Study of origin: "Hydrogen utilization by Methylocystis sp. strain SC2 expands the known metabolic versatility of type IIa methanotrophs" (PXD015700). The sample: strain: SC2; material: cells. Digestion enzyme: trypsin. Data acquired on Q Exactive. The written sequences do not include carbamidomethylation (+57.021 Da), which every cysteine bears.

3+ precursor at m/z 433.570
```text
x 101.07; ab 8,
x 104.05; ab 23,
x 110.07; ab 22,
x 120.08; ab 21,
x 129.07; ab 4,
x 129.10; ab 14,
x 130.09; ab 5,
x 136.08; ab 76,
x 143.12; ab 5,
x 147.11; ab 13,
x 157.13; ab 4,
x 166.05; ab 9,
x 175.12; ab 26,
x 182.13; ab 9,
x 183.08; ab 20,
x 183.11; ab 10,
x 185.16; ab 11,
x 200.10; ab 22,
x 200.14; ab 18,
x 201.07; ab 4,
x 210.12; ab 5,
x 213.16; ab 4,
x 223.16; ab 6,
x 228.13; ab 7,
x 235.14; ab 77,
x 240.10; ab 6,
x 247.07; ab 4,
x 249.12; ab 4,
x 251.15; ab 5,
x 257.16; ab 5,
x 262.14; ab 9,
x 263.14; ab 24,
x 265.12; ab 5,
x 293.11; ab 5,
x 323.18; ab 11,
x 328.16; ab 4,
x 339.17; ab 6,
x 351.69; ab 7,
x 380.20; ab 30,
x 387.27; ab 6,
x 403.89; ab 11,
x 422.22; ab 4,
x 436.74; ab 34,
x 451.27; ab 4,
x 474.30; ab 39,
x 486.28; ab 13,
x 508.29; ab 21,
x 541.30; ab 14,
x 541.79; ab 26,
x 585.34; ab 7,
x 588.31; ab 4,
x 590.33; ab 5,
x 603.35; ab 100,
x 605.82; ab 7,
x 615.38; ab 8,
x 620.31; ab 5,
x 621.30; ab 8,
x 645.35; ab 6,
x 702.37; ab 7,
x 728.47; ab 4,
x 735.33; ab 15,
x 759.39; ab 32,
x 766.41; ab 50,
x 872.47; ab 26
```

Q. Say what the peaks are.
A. 175.12 is y1+, 451.27 is y3+, 508.29 is y4+, 645.35 is y5+, 323.18 is y5++, 702.37 is y6+, 351.69 is y6++, 759.39 is y7+, 380.20 is y7++, 872.47 is y8+, 436.74 is y8++, 486.28 is y9++, 200.10 is b2+, 328.16 is b3+, 541.79 is y10-NH3++, 605.82 is y11-NH3++, 183.08 is b2-NH3+, 228.13 is internal LGG, 101.07 is imm. Q, 110.07 is imm. H, 136.08 is imm. Y

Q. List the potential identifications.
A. AQQVLGGHGYIR
Match probability: 0.99

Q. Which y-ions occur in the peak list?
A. y1, y3, y4, y5, y6, y7, y8 and y9.

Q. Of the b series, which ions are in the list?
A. b2 and b3.

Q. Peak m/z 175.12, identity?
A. m/z 175.12 is labelled y1+, which refers to the last residue (R), charge 1+.